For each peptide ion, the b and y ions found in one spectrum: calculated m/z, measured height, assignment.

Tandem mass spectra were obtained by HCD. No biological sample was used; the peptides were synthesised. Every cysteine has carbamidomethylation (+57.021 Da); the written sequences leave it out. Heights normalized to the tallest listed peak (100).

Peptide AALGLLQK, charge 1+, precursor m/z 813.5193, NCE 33
MZ=143.081|INT=3 (b2)
MZ=147.113|INT=7 (y1)
MZ=256.166|INT=5 (b3)
MZ=275.171|INT=37 (y2)
MZ=313.187|INT=76 (b4)
MZ=388.255|INT=61 (y3)
MZ=426.271|INT=100 (b5)
MZ=501.340|INT=14 (y4)
MZ=539.355|INT=31 (b6)
MZ=558.361|INT=35 (y5)
MZ=667.414|INT=9 (b7)
MZ=671.445|INT=31 (y6)
MZ=742.482|INT=5 (y7)

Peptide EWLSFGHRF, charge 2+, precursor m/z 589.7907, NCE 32
MZ=166.086|INT=27 (y1)
MZ=316.129|INT=24 (b2)
MZ=322.187|INT=6 (y2)
MZ=332.172|INT=5 (y5++)
MZ=375.688|INT=8 (y6++)
MZ=432.230|INT=5 (y7++)
MZ=459.246|INT=6 (y3)
MZ=507.251|INT=2 (b8++)
MZ=516.268|INT=36 (y4)
MZ=525.269|INT=2 (y8++)
MZ=663.336|INT=33 (y5)
MZ=750.368|INT=100 (y6)
MZ=863.452|INT=66 (y7)

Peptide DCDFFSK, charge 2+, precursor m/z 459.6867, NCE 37
MZ=147.113|INT=35 (y1)
MZ=234.145|INT=100 (y2)
MZ=276.065|INT=25 (b2)
MZ=381.213|INT=47 (y3)
MZ=391.092|INT=16 (b3)
MZ=528.282|INT=31 (y4)
MZ=643.309|INT=27 (y5)
MZ=803.339|INT=1 (y6)

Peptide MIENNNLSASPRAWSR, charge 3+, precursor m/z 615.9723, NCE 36
MZ=175.119|INT=21 (y1)
MZ=245.132|INT=14 (b2)
MZ=262.151|INT=2 (y2)
MZ=386.714|INT=3 (y6++)
MZ=430.230|INT=7 (y7++)
MZ=448.230|INT=2 (y3)
MZ=465.749|INT=9 (y8++)
MZ=509.265|INT=18 (y9++)
MZ=519.267|INT=3 (y4)
MZ=565.807|INT=11 (y10++)
MZ=622.828|INT=13 (y11++)
MZ=679.850|INT=21 (y12++)
MZ=736.871|INT=100 (y13++)
MZ=792.883|INT=33 (b14++)
MZ=801.393|INT=90 (y14++)
MZ=857.935|INT=17 (y15++)
MZ=859.453|INT=16 (y7)
MZ=1017.522|INT=2 (y9)

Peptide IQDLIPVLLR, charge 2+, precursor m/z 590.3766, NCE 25
MZ=175.119|INT=1 (y1)
MZ=242.150|INT=37 (b2)
MZ=288.203|INT=2 (y2)
MZ=357.177|INT=20 (b3)
MZ=401.287|INT=2 (y3)
MZ=470.261|INT=30 (b4)
MZ=533.835|INT=11 (y9++)
MZ=583.345|INT=21 (b5)
MZ=597.408|INT=100 (y5)
MZ=710.492|INT=21 (y6)
MZ=823.576|INT=12 (y7)
MZ=938.603|INT=75 (y8)
MZ=1066.662|INT=2 (y9)

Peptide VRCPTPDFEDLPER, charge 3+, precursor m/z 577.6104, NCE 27
MZ=175.119|INT=8 (y1)
MZ=201.111|INT=11 (y3++)
MZ=208.607|INT=1 (b3++)
MZ=256.177|INT=6 (b2)
MZ=257.653|INT=2 (y4++)
MZ=304.162|INT=3 (y2)
MZ=307.658|INT=23 (b5++)
MZ=356.184|INT=3 (b6++)
MZ=401.214|INT=87 (y3)
MZ=413.697|INT=10 (b7++)
MZ=416.207|INT=13 (b3)
MZ=453.222|INT=8 (y7++)
MZ=487.232|INT=23 (b8++)
MZ=514.298|INT=44 (y4)
MZ=551.753|INT=12 (b9++)
MZ=559.262|INT=55 (y9++)
MZ=609.266|INT=14 (b10++)
MZ=614.308|INT=100 (b5)
MZ=629.325|INT=92 (y5)
MZ=665.808|INT=3 (b11++)
MZ=738.327|INT=1 (y12++)
MZ=758.368|INT=40 (y6)
MZ=816.378|INT=2 (y13++)
MZ=826.388|INT=44 (b7)
MZ=905.436|INT=23 (y7)
MZ=973.456|INT=12 (b8)
MZ=1020.463|INT=14 (y8)
MZ=1102.499|INT=2 (b9)
MZ=1117.516|INT=23 (y9)
MZ=1217.526|INT=12 (b10)
MZ=1330.610|INT=2 (b11)